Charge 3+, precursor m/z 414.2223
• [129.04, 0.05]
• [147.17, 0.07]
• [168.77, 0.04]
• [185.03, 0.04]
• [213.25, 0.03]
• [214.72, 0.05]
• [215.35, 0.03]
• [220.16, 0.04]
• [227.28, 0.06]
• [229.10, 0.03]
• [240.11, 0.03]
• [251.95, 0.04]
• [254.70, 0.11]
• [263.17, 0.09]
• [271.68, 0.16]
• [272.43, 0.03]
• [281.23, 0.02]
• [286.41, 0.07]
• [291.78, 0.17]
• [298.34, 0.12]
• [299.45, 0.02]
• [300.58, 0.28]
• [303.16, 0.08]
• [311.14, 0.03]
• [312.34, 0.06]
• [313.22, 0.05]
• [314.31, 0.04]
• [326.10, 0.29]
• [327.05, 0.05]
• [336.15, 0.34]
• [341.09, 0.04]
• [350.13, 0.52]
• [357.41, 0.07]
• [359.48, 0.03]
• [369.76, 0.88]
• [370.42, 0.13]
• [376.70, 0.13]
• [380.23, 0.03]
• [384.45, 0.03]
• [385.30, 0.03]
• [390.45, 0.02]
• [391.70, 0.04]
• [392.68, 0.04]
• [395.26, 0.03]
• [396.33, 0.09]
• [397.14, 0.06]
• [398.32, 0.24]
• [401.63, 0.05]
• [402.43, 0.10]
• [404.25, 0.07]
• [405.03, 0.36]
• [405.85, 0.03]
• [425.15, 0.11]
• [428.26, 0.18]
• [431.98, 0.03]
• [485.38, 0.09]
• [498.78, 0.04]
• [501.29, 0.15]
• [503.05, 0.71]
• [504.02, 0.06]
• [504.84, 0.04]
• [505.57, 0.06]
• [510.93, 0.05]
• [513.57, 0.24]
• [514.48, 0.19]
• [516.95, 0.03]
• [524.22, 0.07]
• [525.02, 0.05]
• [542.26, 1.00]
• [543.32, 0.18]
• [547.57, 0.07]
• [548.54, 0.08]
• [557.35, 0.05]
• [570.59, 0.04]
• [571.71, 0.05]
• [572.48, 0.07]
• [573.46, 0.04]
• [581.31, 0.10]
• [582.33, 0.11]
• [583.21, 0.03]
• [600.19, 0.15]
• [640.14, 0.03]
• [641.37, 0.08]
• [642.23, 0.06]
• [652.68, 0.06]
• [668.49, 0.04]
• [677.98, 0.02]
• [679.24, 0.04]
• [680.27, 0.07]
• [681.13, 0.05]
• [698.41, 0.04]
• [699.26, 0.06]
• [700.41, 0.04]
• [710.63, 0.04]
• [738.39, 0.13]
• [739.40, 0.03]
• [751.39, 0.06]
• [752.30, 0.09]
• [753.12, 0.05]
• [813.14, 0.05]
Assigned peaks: 428.26 -> y4 | 542.26 -> y5 | 271.68 -> y5++ | 641.37 -> y6 | 738.39 -> y7 | 369.76 -> y7++ | 503.05 -> b5 | 600.19 -> b6 | 300.58 -> b6++ | 699.26 -> b7 | 350.13 -> b7++ | 291.78 -> b6-H2O++ | 398.32 -> b8-H2O++ | 504.02 -> b5 iso1 | 543.32 -> y5 iso1 | 700.41 -> b7 iso1 | 739.40 -> y7 iso1
Hits:
  KDDGSPVNPAIK	secure, 99%
Modifications: none
Precursor mass error: -0.7 ppm
Share of listed intensity explained: 46%

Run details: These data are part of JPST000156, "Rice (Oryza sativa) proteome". Taxon: Oryza sativa. Sample conditions: material: undifferentiated cultured cells; extract: tryptic digest; fraction: SCX fraction 2. Proteins were proteolysed with trypsin. Data were collected on LTQ Orbitrap. The fragment scans are low resolution (about ±0.5 m/z).